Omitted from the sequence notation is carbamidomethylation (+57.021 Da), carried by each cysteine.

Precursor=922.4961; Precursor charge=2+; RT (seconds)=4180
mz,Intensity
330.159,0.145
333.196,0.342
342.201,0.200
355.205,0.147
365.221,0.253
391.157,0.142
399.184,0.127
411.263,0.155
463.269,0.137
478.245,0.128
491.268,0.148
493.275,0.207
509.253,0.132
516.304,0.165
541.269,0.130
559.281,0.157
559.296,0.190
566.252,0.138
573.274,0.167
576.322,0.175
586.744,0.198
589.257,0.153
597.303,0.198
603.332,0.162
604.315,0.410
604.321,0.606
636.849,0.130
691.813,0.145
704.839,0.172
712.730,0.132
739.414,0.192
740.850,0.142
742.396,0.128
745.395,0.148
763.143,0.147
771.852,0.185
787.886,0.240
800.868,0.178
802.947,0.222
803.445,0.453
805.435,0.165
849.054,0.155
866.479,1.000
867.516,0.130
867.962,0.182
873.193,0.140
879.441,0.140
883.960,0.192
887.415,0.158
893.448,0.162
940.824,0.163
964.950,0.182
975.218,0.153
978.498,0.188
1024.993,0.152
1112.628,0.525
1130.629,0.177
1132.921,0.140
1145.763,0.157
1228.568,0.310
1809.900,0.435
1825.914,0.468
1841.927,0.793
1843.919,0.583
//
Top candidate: (pyro)-QQPPAVQFVPPLPEWK
Reliability: 0.90
Modifications: cyclisation to pyroglutamate on the N-terminus | Chemical formula: C90H130N20O22 | Calculated mass: 1842.9669 Da | Error: +5.8 ppm | Protein: Lysine-specific histone demethylase 1A (KDM1A, O60341) | Protein positions: 632-647 | Neutral mass: 1842.978 Da
Identified fragments: y7 = 866.48, y9 = 1112.63, b6 = 604.32, y2 = 333.20, int(PPAV) = 365.22, y14^2 = 802.95, b9 = 978.50, y4 = 559.28, b8 = 879.44, y4-18 = 541.27

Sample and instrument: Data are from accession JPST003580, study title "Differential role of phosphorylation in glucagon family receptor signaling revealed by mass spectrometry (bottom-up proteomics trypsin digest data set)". The analysed material came from Homo sapiens. Sample conditions: strain: FreeStyle 293-F; material: cells; treatment: vehicle (DMSO); time: 10 min. Protein digestion was performed with trypsin.